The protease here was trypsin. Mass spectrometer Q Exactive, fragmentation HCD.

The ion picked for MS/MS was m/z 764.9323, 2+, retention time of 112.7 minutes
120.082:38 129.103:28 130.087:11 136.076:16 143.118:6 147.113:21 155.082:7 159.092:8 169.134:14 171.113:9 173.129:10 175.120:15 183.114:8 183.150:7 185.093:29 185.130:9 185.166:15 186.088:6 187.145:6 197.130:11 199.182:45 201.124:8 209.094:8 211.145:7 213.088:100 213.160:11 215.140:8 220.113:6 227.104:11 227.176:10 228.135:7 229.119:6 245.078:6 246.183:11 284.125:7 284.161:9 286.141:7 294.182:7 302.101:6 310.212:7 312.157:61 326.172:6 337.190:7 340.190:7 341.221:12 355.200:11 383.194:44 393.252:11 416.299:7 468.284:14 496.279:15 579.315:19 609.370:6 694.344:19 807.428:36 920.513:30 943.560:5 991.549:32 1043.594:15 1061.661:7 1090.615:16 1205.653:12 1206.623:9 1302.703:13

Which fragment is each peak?
mz,ion
147.113,y1 +K
246.183,y2 +V
393.252,y3 +F
579.315,y5 +AD
694.344,y6 +D
807.428,y7 +L
920.513,y8 +I
991.549,y9 +A
496.279,y9++
1090.615,y10 +V
1205.653,y11 +D
1302.703,y12 +P
227.176,b2 +LI
609.370,b6
129.103,y1-H2O
130.087,y1-NH3
199.182,a2
286.141,internal DVA
302.101,internal DAD
312.157,internal PDV
326.172,internal IPD
383.194,internal PDVA
120.082,imm(F)

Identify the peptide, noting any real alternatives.
LIPDVAILDADFVK
How sure: 99%